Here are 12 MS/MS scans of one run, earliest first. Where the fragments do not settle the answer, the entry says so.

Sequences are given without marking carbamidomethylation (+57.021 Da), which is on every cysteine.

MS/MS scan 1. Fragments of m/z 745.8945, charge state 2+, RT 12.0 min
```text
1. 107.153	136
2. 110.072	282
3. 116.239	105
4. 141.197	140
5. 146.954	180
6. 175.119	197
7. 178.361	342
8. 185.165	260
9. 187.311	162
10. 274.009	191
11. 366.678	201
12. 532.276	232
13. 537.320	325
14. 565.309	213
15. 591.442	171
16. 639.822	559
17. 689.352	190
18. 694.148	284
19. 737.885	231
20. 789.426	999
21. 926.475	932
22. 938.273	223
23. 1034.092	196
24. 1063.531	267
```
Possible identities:
* IVSQHHGAVSVSNR (prob. 90%)
Modifications: none | Explained intensity: 59% | Taxon: Vibrio cholerae
Fragment annotation:
110.072 immonium H
175.119 y1
185.165 a2
532.276 y10(2+)
565.309 b5
639.822 y12(2+)
689.352 y13(2+)
789.426 y8
926.475 y9
1063.531 y10

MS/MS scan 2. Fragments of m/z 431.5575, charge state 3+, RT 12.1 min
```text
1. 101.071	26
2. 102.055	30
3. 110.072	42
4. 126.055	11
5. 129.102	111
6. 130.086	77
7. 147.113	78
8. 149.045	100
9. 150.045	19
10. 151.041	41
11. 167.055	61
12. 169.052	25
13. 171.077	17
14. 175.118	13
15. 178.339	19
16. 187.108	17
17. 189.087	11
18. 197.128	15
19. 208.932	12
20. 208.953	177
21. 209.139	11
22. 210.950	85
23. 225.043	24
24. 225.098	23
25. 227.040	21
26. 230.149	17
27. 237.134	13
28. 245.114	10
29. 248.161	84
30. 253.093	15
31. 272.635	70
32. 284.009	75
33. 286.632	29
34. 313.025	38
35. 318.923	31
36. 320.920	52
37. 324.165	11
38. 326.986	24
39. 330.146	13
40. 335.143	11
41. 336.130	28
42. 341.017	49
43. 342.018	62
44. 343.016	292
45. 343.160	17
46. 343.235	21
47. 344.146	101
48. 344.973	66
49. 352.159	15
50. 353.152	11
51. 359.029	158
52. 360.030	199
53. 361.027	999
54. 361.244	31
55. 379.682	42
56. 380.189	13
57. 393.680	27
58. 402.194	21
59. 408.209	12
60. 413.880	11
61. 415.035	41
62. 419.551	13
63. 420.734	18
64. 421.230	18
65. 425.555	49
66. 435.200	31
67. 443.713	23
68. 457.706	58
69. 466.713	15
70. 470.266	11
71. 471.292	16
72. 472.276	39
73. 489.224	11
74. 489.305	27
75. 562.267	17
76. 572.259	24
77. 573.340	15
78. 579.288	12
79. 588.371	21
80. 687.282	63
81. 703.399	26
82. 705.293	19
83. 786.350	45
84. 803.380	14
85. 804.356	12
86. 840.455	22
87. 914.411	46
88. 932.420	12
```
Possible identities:
* ESHVHDVQITK (prob. 99%)
Modifications: none | Explained intensity: 30% | Taxon: Vibrio cholerae
Fragment annotation:
101.071 immonium Q
102.055 a1
110.072 immonium H
129.102 y1-H2O
130.086 y1-NH3
147.113 y1
189.087 a2
230.149 y2-H2O
248.161 y2
286.632 b5-H2O(2+)
324.165 int SHV
336.130 b3-H2O
343.160 int DVQ
343.235 y3-H2O
344.146 b6-H2O(2+)
352.159 int VHD
353.152 b6(2+)
361.244 y3
393.680 b7-H2O(2+)
420.734 y7(2+)
425.555 parent-H2O(3+)
435.200 b4-H2O
457.706 b8-H2O(2+)
466.713 b8(2+)
470.266 y8(2+)
471.292 y4-H2O
472.276 y4-NH3
489.305 y4
572.259 b5-H2O
588.371 y5
687.282 b6-H2O
703.399 y6
705.293 b6
786.350 b7-H2O
804.356 b7
840.455 y7
914.411 b8-H2O
932.420 b8

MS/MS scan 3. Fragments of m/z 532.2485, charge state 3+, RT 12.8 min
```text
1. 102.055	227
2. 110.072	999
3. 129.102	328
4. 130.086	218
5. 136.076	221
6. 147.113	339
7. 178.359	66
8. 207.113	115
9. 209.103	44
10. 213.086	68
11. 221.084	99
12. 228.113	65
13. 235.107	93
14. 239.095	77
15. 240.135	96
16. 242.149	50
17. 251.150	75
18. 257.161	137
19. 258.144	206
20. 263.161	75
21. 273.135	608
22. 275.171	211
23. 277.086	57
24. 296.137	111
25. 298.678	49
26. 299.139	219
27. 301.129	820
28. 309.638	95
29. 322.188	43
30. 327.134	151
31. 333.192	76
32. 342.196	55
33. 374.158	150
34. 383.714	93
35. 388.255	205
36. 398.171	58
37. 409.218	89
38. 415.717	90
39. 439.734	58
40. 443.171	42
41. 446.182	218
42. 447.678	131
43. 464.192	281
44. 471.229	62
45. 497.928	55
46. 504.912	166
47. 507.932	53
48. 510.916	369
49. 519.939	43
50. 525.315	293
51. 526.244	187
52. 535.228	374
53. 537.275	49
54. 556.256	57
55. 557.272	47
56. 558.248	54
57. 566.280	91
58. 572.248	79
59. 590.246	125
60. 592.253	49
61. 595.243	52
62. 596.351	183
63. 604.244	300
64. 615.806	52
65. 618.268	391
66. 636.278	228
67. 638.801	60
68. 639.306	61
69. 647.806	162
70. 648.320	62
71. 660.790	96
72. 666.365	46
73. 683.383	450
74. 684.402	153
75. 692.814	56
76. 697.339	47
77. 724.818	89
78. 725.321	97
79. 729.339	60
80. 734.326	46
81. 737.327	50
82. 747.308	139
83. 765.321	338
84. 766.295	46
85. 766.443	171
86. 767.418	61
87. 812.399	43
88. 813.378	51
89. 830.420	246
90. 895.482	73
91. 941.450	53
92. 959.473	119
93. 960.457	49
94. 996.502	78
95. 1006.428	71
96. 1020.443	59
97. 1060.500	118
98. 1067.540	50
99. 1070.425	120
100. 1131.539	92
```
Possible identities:
* HYYATEM(+15.99)SAHIQK (prob. 99%)
Modifications: oxidation on M7 | Explained intensity: 83% | Taxon: Vibrio cholerae
Fragment annotation:
102.055 immonium E
110.072 immonium H
129.102 y1-H2O
130.086 y1-NH3
136.076 immonium Y
147.113 y1
207.113 int YA-CO
209.103 int AH
235.107 int YA
242.149 int IQ
251.150 int HI
257.161 y2-H2O
258.144 y2-NH3
263.161 y4(2+)
273.135 a2
275.171 y2
277.086 int EM(+15.99)
296.137 int SAH
298.678 y5(2+)
299.139 int YY-CO
301.129 b2
309.638 b5-H2O(2+)
322.188 int AHI
327.134 int YY
333.192 y6-H2O(2+)
342.196 y6(2+)
374.158 b6-H2O(2+)
383.714 y7-CH4SO(2+)
388.255 y3
398.171 int YYA
409.218 int SAHI
415.717 y7(2+)
443.171 int M(+15.99)SAH
446.182 b3-H2O
447.678 b7-H2O(2+)
464.192 b3
471.229 y8-H2O(2+)
510.916 parent-CH4SO(3+)
525.315 y4
526.244 parent-H2O(3+)
535.228 b4
557.272 y10-H2O(2+)
566.280 y10(2+)
595.243 b10-H2O(2+)
596.351 y5
604.244 b10(2+)
615.806 y11-CH4SO(2+)
618.268 b5-H2O
636.278 b5
638.801 y11-H2O(2+)
639.306 y11-H2O(2+) 13C
647.806 y11(2+)
660.790 b11(2+)
683.383 y6
697.339 y12-CH4SO(2+)
724.818 b12(2+)
725.321 b12(2+) 13C
729.339 y12(2+)
737.327 a6
747.308 b6-H2O
765.321 b6
830.420 y7
941.450 y8-H2O
1006.428 b9-CH4SO
1060.500 y9
1070.425 b9
1131.539 y10

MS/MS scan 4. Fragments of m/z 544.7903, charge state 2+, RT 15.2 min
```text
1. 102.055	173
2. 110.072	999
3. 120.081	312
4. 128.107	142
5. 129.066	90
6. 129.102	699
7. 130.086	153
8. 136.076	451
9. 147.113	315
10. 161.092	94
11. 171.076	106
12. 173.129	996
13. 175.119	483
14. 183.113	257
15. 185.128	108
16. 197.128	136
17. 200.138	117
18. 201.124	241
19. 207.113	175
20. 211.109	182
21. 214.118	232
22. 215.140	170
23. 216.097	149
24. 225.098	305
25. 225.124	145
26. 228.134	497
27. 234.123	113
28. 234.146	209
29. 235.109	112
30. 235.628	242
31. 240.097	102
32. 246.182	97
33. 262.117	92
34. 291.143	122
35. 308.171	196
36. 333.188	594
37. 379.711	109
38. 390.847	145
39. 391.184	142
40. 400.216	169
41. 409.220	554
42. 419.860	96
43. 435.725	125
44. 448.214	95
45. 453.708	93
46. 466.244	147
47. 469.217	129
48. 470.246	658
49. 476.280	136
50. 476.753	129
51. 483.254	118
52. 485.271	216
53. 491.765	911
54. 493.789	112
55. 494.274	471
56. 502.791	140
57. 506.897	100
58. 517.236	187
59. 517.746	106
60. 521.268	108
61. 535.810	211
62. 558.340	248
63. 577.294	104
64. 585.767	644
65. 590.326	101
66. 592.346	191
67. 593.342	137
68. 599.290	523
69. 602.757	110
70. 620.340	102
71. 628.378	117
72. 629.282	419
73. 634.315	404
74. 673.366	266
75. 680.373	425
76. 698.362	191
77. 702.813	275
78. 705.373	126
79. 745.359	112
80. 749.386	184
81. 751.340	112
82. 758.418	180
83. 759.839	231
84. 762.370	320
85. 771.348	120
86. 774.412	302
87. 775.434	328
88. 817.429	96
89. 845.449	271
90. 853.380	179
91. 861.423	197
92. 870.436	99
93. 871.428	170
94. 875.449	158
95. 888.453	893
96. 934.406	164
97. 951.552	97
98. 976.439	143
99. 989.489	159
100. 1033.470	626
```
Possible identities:
* GGVIQSVDASR (prob. 90%)
Modifications: none | Explained intensity: 9% | Taxon: Vibrio cholerae
Fragment annotation:
175.119 y1
214.118 b3
333.188 y3
448.214 y4
634.315 y6
762.370 y7
875.449 y8

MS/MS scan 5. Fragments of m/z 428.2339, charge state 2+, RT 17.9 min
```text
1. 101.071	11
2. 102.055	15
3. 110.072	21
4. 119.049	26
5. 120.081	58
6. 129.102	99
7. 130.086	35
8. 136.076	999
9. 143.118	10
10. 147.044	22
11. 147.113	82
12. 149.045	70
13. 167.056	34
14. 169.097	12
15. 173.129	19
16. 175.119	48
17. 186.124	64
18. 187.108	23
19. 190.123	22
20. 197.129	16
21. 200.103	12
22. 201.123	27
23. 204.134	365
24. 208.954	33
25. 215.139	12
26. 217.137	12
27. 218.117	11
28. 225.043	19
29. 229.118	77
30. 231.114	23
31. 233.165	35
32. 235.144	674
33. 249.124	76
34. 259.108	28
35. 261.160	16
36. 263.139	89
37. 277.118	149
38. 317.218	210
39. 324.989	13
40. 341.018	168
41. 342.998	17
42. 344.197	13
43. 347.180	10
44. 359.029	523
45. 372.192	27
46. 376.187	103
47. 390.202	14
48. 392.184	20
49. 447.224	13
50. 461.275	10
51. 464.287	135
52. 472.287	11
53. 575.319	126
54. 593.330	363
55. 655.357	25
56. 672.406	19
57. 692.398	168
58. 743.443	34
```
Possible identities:
* YVEFIGK (prob. 99%)
Modifications: none | Explained intensity: 76% | Taxon: Vibrio cholerae
Fragment annotation:
102.055 immonium E
120.081 immonium F
129.102 y1-H2O
130.086 y1-NH3
136.076 immonium Y
147.113 y1
186.124 y2-H2O
187.108 y2-NH3
201.123 int VE-CO
204.134 y2
229.118 int VE
233.165 int FI-CO
235.144 a2
249.124 int EF-CO
259.108 int EF-H2O
261.160 int FI
263.139 b2
277.118 int EF
317.218 y3
372.192 int EFI-H2O
376.187 int VEF
390.202 int EFI
392.184 b3
447.224 int EFIG
464.287 y4
575.319 y5-H2O
593.330 y5
692.398 y6

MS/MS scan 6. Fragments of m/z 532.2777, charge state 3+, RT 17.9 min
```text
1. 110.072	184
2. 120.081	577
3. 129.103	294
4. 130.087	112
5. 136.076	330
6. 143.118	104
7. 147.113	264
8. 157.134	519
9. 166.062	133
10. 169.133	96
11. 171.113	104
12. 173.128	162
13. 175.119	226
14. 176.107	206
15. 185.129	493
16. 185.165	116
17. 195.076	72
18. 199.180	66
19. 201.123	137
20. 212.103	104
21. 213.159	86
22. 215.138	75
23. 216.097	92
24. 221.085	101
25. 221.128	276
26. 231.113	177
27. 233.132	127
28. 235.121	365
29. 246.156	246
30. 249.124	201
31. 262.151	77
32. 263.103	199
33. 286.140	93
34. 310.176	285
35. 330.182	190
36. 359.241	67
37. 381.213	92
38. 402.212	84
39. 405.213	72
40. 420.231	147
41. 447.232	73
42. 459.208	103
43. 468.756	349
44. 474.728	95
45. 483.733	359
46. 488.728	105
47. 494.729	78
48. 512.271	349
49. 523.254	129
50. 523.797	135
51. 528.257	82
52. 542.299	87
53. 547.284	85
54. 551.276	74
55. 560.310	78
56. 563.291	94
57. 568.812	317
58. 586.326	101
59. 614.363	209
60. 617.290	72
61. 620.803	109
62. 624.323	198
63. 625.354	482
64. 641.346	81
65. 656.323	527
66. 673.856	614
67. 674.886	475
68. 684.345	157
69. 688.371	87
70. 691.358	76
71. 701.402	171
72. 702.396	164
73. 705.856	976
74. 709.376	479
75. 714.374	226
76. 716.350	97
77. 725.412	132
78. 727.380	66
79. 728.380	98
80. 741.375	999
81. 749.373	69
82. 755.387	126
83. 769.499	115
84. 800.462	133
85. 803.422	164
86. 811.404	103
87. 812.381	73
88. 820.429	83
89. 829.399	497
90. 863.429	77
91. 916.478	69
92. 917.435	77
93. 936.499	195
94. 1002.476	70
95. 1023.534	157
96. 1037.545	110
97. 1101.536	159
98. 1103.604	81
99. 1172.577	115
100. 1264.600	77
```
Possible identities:
* IAVADRVDNM(+15.99)LAYK (prob. 70%)
* LAVADRVDNM(+15.99)LAYK (prob. 30%)
Fragment annotation under the best match:
129.103 y1-H2O
130.087 y1-NH3
136.076 immonium Y
147.113 y1
157.134 a2
185.129 b2
286.140 int VAD
310.176 y2
381.213 y3
551.276 b10(2+)
563.291 y9(2+)
620.803 y10(2+)
624.323 y11-CH4SO(2+)
656.323 y11(2+)
673.856 y12-CH4SO(2+)
705.856 y12(2+)
709.376 y13-CH4SO(2+)
716.350 b13-NH3(2+)
741.375 y13(2+)
936.499 b9-H2O
1037.545 b10-CH4SO
1101.536 b10

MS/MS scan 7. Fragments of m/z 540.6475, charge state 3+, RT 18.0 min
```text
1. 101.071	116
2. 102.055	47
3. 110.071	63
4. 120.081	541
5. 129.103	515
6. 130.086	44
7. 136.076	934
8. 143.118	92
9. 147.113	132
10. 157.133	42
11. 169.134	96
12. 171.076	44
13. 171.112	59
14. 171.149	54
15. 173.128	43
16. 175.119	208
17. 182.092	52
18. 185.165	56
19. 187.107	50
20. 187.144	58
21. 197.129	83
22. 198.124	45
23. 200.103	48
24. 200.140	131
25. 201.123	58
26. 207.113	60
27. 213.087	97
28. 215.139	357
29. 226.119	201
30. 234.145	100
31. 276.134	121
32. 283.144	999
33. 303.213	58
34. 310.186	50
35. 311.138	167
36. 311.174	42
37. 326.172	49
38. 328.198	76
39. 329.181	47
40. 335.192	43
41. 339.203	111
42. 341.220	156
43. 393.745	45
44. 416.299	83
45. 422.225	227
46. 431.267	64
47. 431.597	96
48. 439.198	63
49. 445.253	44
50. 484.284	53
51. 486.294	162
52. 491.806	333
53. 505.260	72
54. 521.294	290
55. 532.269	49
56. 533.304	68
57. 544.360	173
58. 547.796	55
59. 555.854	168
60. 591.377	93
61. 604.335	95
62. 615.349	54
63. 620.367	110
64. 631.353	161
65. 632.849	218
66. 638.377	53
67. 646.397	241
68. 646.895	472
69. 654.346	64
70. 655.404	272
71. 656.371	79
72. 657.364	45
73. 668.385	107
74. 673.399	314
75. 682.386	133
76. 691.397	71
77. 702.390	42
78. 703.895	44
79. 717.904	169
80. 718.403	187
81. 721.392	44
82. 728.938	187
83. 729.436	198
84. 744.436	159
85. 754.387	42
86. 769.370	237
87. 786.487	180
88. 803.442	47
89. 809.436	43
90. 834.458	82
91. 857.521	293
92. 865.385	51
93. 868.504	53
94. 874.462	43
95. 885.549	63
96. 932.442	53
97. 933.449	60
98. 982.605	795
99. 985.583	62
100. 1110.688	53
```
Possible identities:
* YFQAKPVIEQIKR (prob. 99%)
Modifications: none | Explained intensity: 54% | Taxon: Vibrio cholerae
Fragment annotation:
101.071 immonium Q
102.055 immonium E
120.081 immonium F
136.076 immonium Y
169.134 int PV-CO
175.119 y1
197.129 int PV
200.103 int QA
200.140 y3-NH3(2+)
276.134 int FQ
283.144 a2
303.213 y2
311.138 b2
328.198 y5-H2O(2+)
393.745 y6(2+)
416.299 y3
439.198 b3
486.294 y12(3+)
491.806 y8(2+)
544.360 y4
555.854 y9(2+)
591.377 y10(2+)
646.397 y11-H2O(2+)
646.895 y11-NH3(2+)
655.404 y11(2+)
656.371 y5-NH3
673.399 y5
728.938 y12(2+)
729.436 y12(2+) 13C
786.487 y6
834.458 b7
885.549 y7
982.605 y8
1110.688 y9

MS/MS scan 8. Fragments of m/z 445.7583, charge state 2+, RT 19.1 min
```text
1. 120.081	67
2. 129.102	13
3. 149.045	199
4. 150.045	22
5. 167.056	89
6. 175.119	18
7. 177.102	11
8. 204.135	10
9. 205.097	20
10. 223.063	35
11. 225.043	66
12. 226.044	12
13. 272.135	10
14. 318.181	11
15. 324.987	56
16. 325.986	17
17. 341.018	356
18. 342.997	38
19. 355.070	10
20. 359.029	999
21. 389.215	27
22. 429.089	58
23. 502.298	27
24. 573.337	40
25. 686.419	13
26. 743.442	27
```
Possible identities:
* FGLALGQGK (prob. 90%)
Modifications: none | Explained intensity: 12% | Taxon: Vibrio cholerae
Fragment annotation:
120.081 immonium F
129.102 y1-H2O
177.102 a2
204.135 y2
205.097 b2
318.181 b3
389.215 b4
502.298 b5
573.337 y6
686.419 y7
743.442 y8

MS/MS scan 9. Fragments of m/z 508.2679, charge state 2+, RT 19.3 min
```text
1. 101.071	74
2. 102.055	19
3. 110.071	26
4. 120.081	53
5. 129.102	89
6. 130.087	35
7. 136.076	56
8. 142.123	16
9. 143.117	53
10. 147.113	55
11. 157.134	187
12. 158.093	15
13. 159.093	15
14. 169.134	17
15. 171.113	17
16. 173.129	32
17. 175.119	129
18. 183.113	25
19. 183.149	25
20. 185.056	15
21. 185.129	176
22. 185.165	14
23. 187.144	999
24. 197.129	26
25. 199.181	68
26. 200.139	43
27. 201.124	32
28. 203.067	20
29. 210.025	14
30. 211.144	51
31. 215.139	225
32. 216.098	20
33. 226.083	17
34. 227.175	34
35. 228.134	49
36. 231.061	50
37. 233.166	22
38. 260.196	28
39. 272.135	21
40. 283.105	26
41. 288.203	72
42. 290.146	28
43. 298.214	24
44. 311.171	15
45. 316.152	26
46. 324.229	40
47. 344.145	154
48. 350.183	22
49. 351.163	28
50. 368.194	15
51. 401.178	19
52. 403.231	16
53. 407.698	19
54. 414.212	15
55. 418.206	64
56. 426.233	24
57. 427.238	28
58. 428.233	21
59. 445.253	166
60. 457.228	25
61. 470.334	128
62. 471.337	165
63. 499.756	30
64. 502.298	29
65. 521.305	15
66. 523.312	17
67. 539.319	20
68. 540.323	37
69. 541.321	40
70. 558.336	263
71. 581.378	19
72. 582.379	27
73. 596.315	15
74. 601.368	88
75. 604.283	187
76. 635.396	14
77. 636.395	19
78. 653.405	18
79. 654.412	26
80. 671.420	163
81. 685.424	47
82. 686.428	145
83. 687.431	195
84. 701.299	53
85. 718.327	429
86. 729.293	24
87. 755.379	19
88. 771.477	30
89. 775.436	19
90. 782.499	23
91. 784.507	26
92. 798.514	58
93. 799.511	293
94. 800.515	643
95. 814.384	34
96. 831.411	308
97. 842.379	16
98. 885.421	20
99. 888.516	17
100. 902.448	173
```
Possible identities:
* LAINWQDR (prob. 99%)
Modifications: none | Explained intensity: 27% | Taxon: Vibrio cholerae
Fragment annotation:
101.071 immonium Q
157.134 a2
158.093 y1-NH3
159.093 immonium W
175.119 y1
185.129 b2
272.135 y2-H2O
290.146 y2
298.214 b3
401.178 y3-NH3
407.698 y6-NH3(2+)
414.212 int INW
418.206 y3
499.756 parent-NH3(2+)
604.283 y4
701.299 y5-NH3
718.327 y5
814.384 y6-NH3
831.411 y6
885.421 y7-NH3
902.448 y7
Probably co-isolated: DDIIIGVNR, 2+, precursor 507.78. Ions: b2 231.061, b3 344.145, y4 445.253, b4 457.228, y5 558.336, y6 671.420, y7 784.507

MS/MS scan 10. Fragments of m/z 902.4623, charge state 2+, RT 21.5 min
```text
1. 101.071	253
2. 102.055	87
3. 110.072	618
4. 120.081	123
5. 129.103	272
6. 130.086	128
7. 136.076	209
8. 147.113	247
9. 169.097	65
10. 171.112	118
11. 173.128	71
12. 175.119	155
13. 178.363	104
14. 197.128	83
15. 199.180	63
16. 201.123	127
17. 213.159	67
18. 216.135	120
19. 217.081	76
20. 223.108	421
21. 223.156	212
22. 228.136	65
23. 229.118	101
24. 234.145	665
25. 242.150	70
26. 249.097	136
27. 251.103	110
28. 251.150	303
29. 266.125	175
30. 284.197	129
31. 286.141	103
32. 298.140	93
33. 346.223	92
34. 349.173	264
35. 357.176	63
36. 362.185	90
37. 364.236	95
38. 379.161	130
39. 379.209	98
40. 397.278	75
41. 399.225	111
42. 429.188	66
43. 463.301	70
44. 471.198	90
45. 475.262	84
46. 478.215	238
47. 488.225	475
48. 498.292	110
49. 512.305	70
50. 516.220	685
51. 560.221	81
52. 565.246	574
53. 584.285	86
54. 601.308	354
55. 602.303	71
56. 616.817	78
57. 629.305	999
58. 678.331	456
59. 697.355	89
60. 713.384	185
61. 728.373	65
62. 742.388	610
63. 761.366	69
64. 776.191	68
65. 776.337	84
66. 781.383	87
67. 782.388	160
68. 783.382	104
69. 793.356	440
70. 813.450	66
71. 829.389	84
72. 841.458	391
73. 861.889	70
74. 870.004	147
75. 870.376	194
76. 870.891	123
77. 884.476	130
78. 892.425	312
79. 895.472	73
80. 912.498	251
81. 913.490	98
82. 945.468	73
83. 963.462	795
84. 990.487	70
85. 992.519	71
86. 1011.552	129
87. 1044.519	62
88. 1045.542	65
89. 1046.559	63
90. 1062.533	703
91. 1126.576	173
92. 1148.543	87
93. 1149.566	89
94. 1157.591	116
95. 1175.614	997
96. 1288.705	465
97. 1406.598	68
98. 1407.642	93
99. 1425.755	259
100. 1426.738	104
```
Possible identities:
* SYQHLLVAVDLSEDSK (prob. 99%)
Modifications: none | Explained intensity: 77% | Taxon: Vibrio cholerae
Fragment annotation:
101.071 immonium Q
102.055 immonium E
110.072 immonium H
129.103 y1-H2O
130.086 y1-NH3
136.076 immonium Y
147.113 y1
171.112 int VA
173.128 int LS-CO
201.123 int LS
213.159 int LV
216.135 y2-H2O
217.081 int SE
223.108 a2
223.156 int HL-CO
229.118 int DL
234.145 y2
251.103 b2
251.150 int HL
266.125 int QH
284.197 int LVA
286.141 int AVD
349.173 y3
364.236 int HLL
379.161 b3
379.209 int QHL
397.278 int LLVA
399.225 int AVDL
429.188 int YQH
463.301 int HLLV
478.215 y4
488.225 a4
516.220 b4
565.246 y5
601.308 a5
629.305 b5
678.331 y6
713.384 y13(2+)
728.373 b13(2+)
742.388 b6
776.337 y7-NH3
793.356 y7
841.458 b7
892.425 y8
895.472 b8-NH3
912.498 b8
963.462 y9
1044.519 y10-H2O
1062.533 y10
1175.614 y11
1288.705 y12
1425.755 y13

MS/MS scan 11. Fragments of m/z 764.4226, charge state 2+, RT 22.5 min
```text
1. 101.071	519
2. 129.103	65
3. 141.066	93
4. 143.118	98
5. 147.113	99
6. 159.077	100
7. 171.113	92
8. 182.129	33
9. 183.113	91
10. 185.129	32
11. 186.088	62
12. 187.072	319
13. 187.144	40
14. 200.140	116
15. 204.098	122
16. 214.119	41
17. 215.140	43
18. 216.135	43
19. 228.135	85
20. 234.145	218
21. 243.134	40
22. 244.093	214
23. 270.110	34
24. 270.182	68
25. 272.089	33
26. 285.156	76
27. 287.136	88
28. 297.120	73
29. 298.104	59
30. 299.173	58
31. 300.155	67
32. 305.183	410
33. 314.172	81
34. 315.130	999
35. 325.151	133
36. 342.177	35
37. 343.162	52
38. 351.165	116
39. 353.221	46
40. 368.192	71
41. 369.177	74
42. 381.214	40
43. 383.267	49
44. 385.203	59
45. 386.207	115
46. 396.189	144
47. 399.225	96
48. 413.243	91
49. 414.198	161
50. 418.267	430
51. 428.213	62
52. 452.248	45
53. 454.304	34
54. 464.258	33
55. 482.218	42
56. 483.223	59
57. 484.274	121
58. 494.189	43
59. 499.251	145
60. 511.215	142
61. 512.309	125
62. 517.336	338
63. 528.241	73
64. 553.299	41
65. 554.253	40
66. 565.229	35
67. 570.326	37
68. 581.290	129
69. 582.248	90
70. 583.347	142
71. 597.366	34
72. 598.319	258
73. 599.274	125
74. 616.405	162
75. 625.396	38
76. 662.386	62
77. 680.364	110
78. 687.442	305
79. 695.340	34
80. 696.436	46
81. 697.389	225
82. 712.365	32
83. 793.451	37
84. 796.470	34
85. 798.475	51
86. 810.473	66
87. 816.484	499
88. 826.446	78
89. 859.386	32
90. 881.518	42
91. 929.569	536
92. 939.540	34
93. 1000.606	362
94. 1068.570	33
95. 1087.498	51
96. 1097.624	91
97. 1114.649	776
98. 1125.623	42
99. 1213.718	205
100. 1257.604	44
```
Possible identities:
* ADQVNALEAVVIASK (prob. 99%)
Modifications: none | Explained intensity: 74% | Taxon: Vibrio cholerae
Fragment annotation:
101.071 immonium Q
129.103 y1-H2O
143.118 int AV-CO
147.113 y1
159.077 a2
171.113 int AV
185.129 int AL
186.088 int NA
187.072 b2
200.140 int QV-CO
214.119 int VN
215.140 int LE-CO
216.135 y2-H2O
228.135 int QV
234.145 y2
243.134 int LE
244.093 int DQ
270.182 int AVV
285.156 int VNA
287.136 a3
297.120 b3-H2O
298.104 b3-NH3
299.173 int NAL
300.155 int EAV
305.183 y3
314.172 int ALE
315.130 b3
342.177 int QVN
343.162 int DQV
383.267 int AVVI
386.207 a4
396.189 b4-H2O
399.225 int EAVV
413.243 int LEAV
414.198 b4
418.267 y4
428.213 int NALE
511.215 b5-NH3
517.336 y5
528.241 b5
582.248 b6-NH3
599.274 b6
616.405 y6
662.386 y13-H2O(2+)
687.442 y7
695.340 b7-NH3
712.365 b7
798.475 y8-H2O
816.484 y8
929.569 y9
1000.606 y10
1097.624 y11-NH3
1114.649 y11
1213.718 y12

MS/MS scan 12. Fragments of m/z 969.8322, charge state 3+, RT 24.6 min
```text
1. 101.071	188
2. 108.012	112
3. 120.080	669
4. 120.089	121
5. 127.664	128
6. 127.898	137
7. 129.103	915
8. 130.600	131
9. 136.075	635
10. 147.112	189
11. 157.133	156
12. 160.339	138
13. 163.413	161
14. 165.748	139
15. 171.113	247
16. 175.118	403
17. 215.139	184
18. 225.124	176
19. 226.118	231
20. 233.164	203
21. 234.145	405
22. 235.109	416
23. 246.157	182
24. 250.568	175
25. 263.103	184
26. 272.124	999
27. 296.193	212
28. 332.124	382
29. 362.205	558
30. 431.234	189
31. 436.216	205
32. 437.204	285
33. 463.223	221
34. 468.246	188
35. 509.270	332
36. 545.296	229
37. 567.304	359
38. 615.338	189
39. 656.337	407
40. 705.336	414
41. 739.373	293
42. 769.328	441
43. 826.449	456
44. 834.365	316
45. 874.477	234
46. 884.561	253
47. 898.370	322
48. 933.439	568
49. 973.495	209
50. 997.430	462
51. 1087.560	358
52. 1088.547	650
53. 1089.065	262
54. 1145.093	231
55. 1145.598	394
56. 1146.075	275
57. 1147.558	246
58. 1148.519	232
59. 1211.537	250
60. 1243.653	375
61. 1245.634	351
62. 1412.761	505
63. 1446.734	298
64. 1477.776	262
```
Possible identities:
* GVDFSILGLSETDKTTGVNFGLFFGASK (prob. 90%)
Modifications: none | Explained intensity: 36% | Taxon: Vibrio cholerae
Fragment annotation:
120.080 immonium F
129.103 a2
147.112 y1
234.145 y2
272.124 b3
362.205 y4
463.223 int DFSI
509.270 y5
656.337 y6
826.449 y8
1087.560 y10
1088.547 y21(2+)
1145.093 y22(2+)
1145.598 y22(2+) 13C
1243.653 y12

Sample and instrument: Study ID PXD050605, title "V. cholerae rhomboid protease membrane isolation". The sample is from Vibrio cholerae O1 biovar El Tor str. N16961. Membrane fractions of Vibrio cholerae wild type, a glpG deletion mutant and an rssP insertion mutant were compared by label-free proteomics. The aim was to find proteins that need the rhomboid proteases GlpG or RssP for membrane localization. Sample conditions: strain: N16961; material: membrane fraction; fraction: gel band 10. The digestion used trypsin. Which instrument? Orbitrap Fusion Lumos.